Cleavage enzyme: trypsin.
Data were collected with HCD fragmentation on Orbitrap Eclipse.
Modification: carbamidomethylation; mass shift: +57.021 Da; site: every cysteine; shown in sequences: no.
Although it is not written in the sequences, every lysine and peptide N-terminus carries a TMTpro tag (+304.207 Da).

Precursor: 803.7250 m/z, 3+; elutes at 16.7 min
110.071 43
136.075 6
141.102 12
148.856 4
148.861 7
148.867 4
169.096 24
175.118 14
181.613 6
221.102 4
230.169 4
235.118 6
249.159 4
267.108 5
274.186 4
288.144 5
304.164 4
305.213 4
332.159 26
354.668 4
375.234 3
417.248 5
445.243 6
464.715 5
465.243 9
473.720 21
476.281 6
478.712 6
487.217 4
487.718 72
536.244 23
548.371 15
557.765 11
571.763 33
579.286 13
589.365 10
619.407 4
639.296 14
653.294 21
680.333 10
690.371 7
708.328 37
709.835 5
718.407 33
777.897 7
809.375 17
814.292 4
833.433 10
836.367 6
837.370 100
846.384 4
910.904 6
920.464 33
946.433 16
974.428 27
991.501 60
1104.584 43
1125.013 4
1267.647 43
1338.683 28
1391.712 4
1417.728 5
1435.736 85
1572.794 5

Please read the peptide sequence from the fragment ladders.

Precursor m/z 803.7250, charge 3+, neutral mass 2408.153 Da.

y ladder, read from the C-terminal end, beginning with water plus a proton (19.018):
y1 175.118: +156.100 = R
y2 274.186: +99.068 = V
y3 375.234: +101.048 = T
y4 476.281: +101.047 = T
y5 589.365: +113.084 = L/I
y6 718.407: +129.042 = E
y7 833.433: +115.026 = D
y8 920.464: +87.031 = S
y9 991.501: +71.037 = A
y10 1104.584: +113.083 = L/I
y11 1267.647: +163.063 = Y
y12 1338.683: +71.036 = A
y13 1435.736: +97.053 = P
y14 1572.794: +137.058 = H
Last y ion to whole peptide (MH+): 836.37 = an open gap

b ions read from the N-terminal end; the starting point is a proton (1.007):
b1 465.243: +464.236 = C(+57.02) with the terminal +304.21
b2 579.286: +114.043 = N
b3 708.328: +129.042 = E
b4 837.370: +129.042 = E
b5 974.428: +137.058 = H

With a calculated mass of 2408.160 Da, CNEEHPAYLASDEITTVR is the matched peptide. Caveat: nothing in these steps tells L from I.

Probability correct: 99%
Peak identities: Imm-H = 110.071, Imm-Y = 136.075, int(PA-CO) = 141.102, int(PA) = 169.096, y1 = 175.118, int(HP) = 235.118, int(EH) = 267.108, y2 = 274.186, intact tag = 305.213, int(PAY) = 332.159, y3 = 375.234, int(PAYL) = 445.243, b1 = 465.243, y4 = 476.281, b5-H2O(2+) = 478.712, b5(2+) = 487.718, b6(2+) = 536.244, b7(2+) = 571.763, b2 = 579.286, y5 = 589.365, b8(2+) = 653.294, a3 = 680.333, b3 = 708.328, b9(2+) = 709.835, y6 = 718.407, y14-H2O(2+) = 777.897, a4 = 809.375, y7 = 833.433, b4 = 837.370, b12(2+) = 846.384, b13(2+) = 910.904, y8 = 920.464, a5 = 946.433, b5 = 974.428, y9 = 991.501, y10 = 1104.584, y11 = 1267.647, y12 = 1338.683, y13-H2O = 1417.728, y13 = 1435.736, y14 = 1572.794